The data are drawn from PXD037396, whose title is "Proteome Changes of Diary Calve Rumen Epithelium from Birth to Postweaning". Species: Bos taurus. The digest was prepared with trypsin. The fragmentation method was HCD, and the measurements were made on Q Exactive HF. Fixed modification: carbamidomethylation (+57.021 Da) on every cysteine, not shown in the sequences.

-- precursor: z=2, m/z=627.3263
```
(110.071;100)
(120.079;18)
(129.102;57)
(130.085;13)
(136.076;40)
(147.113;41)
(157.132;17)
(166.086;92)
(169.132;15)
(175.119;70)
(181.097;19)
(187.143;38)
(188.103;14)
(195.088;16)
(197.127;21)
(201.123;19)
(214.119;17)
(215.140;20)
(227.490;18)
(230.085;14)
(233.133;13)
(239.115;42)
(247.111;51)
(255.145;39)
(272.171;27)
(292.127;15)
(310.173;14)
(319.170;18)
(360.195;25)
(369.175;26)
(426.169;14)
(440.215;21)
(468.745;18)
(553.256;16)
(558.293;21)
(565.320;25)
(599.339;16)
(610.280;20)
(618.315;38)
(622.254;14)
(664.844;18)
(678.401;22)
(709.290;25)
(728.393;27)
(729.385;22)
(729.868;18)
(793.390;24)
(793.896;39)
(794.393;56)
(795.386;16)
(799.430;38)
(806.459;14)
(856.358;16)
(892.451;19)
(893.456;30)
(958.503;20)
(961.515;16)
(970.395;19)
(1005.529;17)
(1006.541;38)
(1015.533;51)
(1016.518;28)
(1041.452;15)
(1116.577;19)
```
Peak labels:
110.071 → immonium H
175.119 → y1
239.115 → b2
360.195 → y3
618.315 → p-H2O++
958.503 → y9
1015.533 → y10
1116.577 → y11
Peptide: HTGPGLLSMANR, probability 90%
Monoisotopic mass: 1252.6346 Da
Mass error: +2.7 ppm
Share of listed intensity explained: 21%
Source protein: E3 SUMO-protein ligase RanBP2 (RANBP2, P48820)
Protein positions: 1013-1024
Observed mass: 1252.638 Da
Order taken from the database: P4-M9, A10-N11